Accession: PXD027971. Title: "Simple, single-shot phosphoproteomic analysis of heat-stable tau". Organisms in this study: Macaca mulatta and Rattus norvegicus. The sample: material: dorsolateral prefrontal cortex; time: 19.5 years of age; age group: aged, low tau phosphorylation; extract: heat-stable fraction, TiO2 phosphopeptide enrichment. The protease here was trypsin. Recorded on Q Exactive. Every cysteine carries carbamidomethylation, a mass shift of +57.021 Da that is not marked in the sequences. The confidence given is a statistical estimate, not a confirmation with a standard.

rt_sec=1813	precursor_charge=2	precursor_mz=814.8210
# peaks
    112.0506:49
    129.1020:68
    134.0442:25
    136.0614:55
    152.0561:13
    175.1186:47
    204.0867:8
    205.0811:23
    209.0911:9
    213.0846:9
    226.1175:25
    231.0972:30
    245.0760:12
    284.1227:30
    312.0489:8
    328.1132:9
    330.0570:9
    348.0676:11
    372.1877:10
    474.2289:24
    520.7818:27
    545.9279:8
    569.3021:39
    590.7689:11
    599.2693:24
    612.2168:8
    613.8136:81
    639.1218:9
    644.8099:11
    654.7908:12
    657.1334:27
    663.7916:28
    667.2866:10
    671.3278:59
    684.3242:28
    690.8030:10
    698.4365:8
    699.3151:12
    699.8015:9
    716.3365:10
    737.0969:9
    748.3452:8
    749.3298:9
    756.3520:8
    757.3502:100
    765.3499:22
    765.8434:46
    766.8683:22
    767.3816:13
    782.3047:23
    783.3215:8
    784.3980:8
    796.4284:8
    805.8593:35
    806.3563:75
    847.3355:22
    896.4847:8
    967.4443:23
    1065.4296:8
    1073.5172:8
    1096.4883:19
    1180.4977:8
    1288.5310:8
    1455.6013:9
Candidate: NKES[Phospho]KDPADETEAD - firm
Elemental formula: C61H98N17O33P
Calculated mass: 1627.6251 Da
Error: +1.5 ppm
Cleavages seen: 6 of 13
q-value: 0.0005
Ion assignments:
ion	m/z
y1	134.04
y2	205.08
y8	847.34
b3	372.19
b5	667.29
b6	782.30
b9	1065.43
y12-98	1288.53
b2-17	226.12
b5-98	569.30
b6-98	684.32
b9-98	967.44
b10-98	1096.49
b11-98^2	599.27
b12-98^2	663.79
b13-98^2	699.32
prec-98^2	765.84
internal DPA	284.12